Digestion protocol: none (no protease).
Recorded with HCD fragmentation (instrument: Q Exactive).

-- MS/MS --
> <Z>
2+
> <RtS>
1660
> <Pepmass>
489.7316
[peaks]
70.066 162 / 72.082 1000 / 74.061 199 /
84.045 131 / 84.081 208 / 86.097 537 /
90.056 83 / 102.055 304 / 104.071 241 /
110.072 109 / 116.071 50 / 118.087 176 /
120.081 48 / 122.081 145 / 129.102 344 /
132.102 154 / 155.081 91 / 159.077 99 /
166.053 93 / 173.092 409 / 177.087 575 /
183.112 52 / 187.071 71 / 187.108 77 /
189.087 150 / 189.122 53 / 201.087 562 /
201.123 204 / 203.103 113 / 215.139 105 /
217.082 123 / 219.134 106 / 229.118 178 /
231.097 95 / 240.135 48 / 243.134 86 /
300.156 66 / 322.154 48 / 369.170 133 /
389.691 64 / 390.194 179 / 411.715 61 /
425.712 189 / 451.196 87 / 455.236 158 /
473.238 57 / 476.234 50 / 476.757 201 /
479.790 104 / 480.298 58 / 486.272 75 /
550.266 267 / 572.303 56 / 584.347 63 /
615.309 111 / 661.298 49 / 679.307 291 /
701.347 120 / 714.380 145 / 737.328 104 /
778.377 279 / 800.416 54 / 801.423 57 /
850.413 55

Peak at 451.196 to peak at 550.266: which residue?
The peaks are 99.070 apart, matching valine (V) with residue mass 99.068.

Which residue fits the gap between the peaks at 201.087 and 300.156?
Measured gap 99.069 versus residue mass 99.068: a match to valine (V).

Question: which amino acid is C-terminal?
Methionine, symbol M.

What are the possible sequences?
* AEVEVERM(+15.99): 99%

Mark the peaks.
- 72.08: immonium V
- 84.05: immonium E-H2O
- 102.06: immonium E
- 166.05: y1
- 173.09: a2
- 201.09: b2
- 300.16: b3
- 322.15: y2
- 389.69: y6^2+
- 451.20: y3
- 550.27: y4
- 615.31: y5-CH4SO
- 661.30: y5-H2O
- 679.31: y5
- 714.38: y6-CH4SO
- 778.38: y6